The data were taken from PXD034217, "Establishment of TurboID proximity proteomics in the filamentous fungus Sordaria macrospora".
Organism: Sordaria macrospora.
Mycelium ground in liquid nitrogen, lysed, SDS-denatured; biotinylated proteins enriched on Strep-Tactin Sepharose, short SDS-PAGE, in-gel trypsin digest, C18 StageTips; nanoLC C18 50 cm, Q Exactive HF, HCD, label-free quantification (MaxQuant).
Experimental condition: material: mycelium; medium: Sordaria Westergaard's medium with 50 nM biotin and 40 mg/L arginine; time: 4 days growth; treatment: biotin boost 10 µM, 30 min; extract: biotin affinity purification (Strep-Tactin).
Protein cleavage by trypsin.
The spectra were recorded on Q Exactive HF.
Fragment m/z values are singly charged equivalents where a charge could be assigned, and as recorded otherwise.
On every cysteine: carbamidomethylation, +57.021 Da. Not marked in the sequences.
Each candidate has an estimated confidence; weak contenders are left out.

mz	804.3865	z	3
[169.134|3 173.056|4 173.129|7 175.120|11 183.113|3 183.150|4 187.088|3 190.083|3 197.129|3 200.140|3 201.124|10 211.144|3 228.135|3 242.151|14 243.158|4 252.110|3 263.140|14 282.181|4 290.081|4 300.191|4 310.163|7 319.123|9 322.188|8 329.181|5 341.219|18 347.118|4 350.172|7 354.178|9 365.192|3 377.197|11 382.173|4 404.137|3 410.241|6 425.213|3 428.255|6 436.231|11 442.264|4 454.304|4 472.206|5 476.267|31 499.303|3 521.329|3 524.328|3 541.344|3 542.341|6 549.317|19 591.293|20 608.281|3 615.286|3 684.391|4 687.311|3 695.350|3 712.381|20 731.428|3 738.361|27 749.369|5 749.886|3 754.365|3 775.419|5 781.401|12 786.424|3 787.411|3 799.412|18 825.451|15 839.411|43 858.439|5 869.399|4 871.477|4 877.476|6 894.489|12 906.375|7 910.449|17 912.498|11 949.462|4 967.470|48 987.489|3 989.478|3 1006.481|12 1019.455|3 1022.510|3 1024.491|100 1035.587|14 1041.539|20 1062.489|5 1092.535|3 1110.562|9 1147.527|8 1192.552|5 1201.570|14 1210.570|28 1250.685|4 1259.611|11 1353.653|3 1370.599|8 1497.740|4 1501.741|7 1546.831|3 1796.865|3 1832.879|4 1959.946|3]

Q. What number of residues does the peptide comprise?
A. 21 residues.

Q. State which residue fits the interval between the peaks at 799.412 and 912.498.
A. A residue mass of 113.084, that of leucine or isoleucine (L/I), matches the observed gap of 113.086.

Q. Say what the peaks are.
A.
y1 +R	175.120
y3 +AM	377.197
y4 +V	476.267
y5 +D	591.293
y6 +F	738.361
y7 +T	839.411
y8 +A	910.449
y9 +G	967.470
y10 +G	1024.491
y11 +W	1210.570
y12 +C	1370.599
b3 +ALH	322.188
b4 +N	436.231
b5 +L	549.317
b6 +Y	712.381
b7 +S	799.412
b8 +L	912.498
b9 +E	1041.539
b10 +C	1201.570
y9-H2O	949.462
y10-H2O	1006.481
y11-H2O	1192.552
b6-NH3	695.350
b7-H2O	781.401
b8-H2O	894.489
internal-SL-CO	173.129
internal-SL-H2O	183.113
internal-NL-CO	200.140
internal-SL	201.124
internal-NL	228.135
internal-HN	252.110
internal-EC	290.081
internal-CW-CO	319.123
internal-CW	347.118
internal-LHN	365.192
internal-CWG	404.137

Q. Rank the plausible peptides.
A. ALHNLYSLECWGGATFDVAMR - high

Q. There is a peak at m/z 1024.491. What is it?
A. The m/z 1024.491 peak is y10, meaning the last 10 residues (GGATFDVAMR), charge 1+.

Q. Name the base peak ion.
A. mz=1024.491; ion=y10; description=the last 10 residues (GGATFDVAMR), charge 1+